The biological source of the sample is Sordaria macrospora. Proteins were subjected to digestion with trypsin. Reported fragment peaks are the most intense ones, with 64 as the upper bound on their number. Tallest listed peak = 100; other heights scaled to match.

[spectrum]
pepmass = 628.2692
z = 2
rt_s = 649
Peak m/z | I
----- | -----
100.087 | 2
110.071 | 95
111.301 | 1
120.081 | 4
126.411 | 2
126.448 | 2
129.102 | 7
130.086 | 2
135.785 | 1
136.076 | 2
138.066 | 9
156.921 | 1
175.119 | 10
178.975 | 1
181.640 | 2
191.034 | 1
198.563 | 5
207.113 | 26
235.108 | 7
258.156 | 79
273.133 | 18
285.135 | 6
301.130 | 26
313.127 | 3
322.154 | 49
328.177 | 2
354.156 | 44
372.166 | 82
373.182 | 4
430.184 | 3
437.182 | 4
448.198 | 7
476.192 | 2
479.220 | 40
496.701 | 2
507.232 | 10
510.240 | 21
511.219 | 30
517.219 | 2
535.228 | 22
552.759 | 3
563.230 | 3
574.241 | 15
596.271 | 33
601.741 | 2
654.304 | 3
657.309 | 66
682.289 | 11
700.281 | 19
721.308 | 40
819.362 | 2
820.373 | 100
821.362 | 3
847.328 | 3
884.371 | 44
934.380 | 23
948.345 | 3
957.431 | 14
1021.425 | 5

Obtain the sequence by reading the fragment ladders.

The precursor is at m/z 628.2692, its charge is 2+, and its neutral mass is 1254.524 Da.

Here is the y series, read from the C-terminus and starting from water plus a proton (19.018):
y1 175.119: +156.101 = R
y2 322.154: +147.035 = M(+15.99)
y3 437.182: +115.028 = D
y4 574.241: +137.059 = H
y5 721.308: +147.067 = F
y6 884.371: +163.063 = Y
y7 1021.425: +137.054 = H
Delta mass, final y ion to intact peptide (MH+): 234.11 = a gap, perhaps A + Y, or F + S, or H + P

The b-ion series, read from the N-terminus, with a start of 1.007 (one proton):
b2 235.108: +234.101 = a gap, perhaps A + Y, or F + S, or H + P
b3 372.166: +137.058 = H
b4 535.228: +163.062 = Y
b5 682.289: +147.061 = F
b6 819.362: +137.073 = H
b7 934.380: +115.018 = D
From the end of the b ladder to the whole peptide (MH+, less water): 303.14 = a gap, perhaps M(+15.99) + R

Sequence with mass gaps: <gap 234.101>HYFHDM[Oxidation]R.

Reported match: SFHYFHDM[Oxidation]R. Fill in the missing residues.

SF weighs 234.100, for the gap of 234.101.
Whole peptide: calculated 1254.524 Da, measured 1254.524.

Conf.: 0.99
Fragment matches: 175.119 [y1], 322.154 [y2], 437.182 [y3], 574.241 [y4], 721.308 [y5], 884.371 [y6], 1021.425 [y7], 511.219 [y7++], 235.108 [b2], 372.166 [b3], 535.228 [b4], 682.289 [b5], 819.362 [b6], 934.380 [b7], 258.156 [y2-CH4SO], 373.182 [y3-CH4SO], 510.240 [y4-CH4SO], 657.309 [y5-CH4SO], 820.373 [y6-CH4SO], 957.431 [y7-CH4SO], 479.220 [y7-CH4SO++], 354.156 [b3-H2O], 517.219 [b4-H2O], 207.113 [a2], 507.232 [a4], 654.304 [a5], 596.271 [parent-CH4SO++], 273.133 [int. HY-CO], 285.135 [int. FH], 301.130 [int. HY], 448.198 [int. FHY], 110.071 [Imm-H], 120.081 [Imm-F], 136.076 [Imm-Y]